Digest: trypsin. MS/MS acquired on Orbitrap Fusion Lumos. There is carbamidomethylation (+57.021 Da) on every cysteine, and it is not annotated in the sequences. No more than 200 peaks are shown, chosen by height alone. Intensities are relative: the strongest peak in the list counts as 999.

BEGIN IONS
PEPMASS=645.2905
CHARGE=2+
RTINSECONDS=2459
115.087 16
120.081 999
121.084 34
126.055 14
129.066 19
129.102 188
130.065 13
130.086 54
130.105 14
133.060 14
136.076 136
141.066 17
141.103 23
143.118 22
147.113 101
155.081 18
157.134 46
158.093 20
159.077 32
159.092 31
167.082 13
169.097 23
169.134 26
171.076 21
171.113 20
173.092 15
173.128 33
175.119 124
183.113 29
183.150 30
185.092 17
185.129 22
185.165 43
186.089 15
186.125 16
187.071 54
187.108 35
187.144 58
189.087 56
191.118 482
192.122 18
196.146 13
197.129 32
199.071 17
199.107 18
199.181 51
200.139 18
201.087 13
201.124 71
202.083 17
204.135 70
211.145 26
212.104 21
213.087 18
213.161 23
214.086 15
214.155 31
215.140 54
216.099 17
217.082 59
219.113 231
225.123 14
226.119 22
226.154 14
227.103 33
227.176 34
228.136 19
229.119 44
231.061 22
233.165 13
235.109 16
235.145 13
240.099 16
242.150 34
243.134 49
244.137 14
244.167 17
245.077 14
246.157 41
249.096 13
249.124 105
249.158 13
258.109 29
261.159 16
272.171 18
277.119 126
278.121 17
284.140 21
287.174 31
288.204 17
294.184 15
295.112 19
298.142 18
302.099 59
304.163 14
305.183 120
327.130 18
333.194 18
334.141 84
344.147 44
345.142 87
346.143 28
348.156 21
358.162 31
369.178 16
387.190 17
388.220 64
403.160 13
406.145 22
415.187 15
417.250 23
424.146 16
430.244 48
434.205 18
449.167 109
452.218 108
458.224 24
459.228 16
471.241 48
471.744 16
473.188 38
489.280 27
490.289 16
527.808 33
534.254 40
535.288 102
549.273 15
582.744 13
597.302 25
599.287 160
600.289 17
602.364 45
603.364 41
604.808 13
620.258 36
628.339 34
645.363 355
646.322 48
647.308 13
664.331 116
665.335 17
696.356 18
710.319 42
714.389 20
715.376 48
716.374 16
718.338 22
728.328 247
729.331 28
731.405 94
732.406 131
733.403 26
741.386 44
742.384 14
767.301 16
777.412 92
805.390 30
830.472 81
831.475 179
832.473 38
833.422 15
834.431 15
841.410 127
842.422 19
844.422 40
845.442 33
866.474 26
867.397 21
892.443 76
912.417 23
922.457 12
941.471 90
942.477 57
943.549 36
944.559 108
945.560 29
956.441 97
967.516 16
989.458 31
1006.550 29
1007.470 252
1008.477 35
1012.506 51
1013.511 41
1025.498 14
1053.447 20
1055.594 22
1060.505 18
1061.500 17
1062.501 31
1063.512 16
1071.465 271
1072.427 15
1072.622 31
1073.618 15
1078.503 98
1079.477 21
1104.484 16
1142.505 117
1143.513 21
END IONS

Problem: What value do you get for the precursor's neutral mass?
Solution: From (m/z − 1.00728) × 2 we get 1288.566 Da.

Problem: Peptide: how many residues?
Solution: 11 amino acid residues.

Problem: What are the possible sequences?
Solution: FADDIEFM[+15.9949]TGK, 99%

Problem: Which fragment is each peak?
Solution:
120.081  F immonium
121.084  F immonium 13C
129.102  y(1)-H2O
130.086  y(1)-NH3
130.105  y(1)-H2O 13C
141.066  int(TG-H2O)
147.113  y(1)
159.077  int(TG)
186.125  y(2)-H2O
187.071  int(AD)
187.108  y(2)-NH3
191.118  a(2)
192.122  a(2) 13C
201.124  int(DI-CO)
204.135  y(2)
215.140  int(IE-CO)
219.113  b(2)
225.123  int(IE-H2O)
229.119  int(DI)
231.061  int(DD)
243.134  int(IE)
244.137  int(IE) 13C
249.124  int(EF-CO)
277.119  int(EF)
278.121  int(EF) 13C
287.174  y(3)-H2O
295.112  int(FM[+15.9949])
302.099  int(ADD)
305.183  y(3)
334.141  b(3)
344.147  int(DDI)
358.162  int(DIE)
388.220  y(4)-CH4SO
434.205  y(4)-H2O
449.167  b(4)
452.218  y(4)
473.188  int(DDIE)
535.288  y(5)-CH4SO
599.287  y(5)
600.289  y(5) 13C
664.331  y(6)-CH4SO
665.335  y(6)-CH4SO 13C
710.319  y(6)-H2O
728.328  y(6)
729.331  y(6) 13C
777.412  y(7)-CH4SO
841.410  y(7)
892.443  y(8)-CH4SO
956.441  y(8)
1007.470  y(9)-CH4SO
1008.477  y(9)-CH4SO 13C
1071.465  y(9)
1078.503  y(10)-CH4SO
1142.505  y(10)
1143.513  y(10) 13C

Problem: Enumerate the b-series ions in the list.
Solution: b2, b3 and b4.

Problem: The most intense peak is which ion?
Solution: The identity of the m/z 120.081 peak is F immonium: the immonium ion of phenylalanine.

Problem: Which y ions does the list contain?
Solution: y1, y2, y3, y4, y5, y6, y7, y8, y9 and y10.

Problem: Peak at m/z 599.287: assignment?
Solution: Assignment for m/z 599.287: y(5), i.e. the last 5 residues (FMTGK), charge 1+.